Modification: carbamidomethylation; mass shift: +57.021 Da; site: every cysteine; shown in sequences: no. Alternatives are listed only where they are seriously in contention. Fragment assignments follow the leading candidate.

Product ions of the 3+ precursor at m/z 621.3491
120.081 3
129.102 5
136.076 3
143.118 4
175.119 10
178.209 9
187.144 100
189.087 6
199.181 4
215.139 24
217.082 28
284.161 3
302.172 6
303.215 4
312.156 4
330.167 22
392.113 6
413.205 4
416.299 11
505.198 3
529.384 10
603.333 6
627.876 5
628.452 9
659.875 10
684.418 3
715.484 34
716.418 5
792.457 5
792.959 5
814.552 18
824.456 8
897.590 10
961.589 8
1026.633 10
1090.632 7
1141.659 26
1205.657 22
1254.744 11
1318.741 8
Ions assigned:
175.119	y1+
187.144	a2+
189.087	internal SE-CO
215.139	b2+
217.082	internal SE
284.161	b3-H2O+
302.172	b3+
303.215	y2+
312.156	internal LSE-H2O
330.167	internal LSE
392.113	internal DEM(ox)
413.205	b4-H2O+
416.299	y3+
505.198	internal IDEM(ox)
529.384	y4+
603.333	y10++
627.876	y11-CH4SO++
628.452	y5+
659.875	y11++
684.418	y12-CH4SO++
715.484	y6+
716.418	y12++
792.457	y14-CH4SO++
792.959	y14-CH4SO++ M+1
814.552	y7+
824.456	y14++
897.590	y8-CH4SO+
961.589	y8+
1026.633	y9-CH4SO+
1090.632	y9+
1141.659	y10-CH4SO+
1205.657	y10+
1254.744	y11-CH4SO+
1318.741	y11+
Top candidate: TLSEIIDEM(ox)VSVILKR
P(correct): 0.99
PTMs: oxidation on M9
Chemical formula: C81H144N20O27S
Monoisotopic mass: 1861.0231 Da
Error: +1.3 ppm
Matched intensity: 94%
Measured neutral mass: 1861.025 Da

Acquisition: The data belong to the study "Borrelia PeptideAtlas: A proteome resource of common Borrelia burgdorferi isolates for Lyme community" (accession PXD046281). Origin (species): Borreliella burgdorferi. Recorded for this sample: run type: fraction series; strain: B31-5A4; extract: total proteome, high pH reversed-phase fractionation; fraction: fraction 9.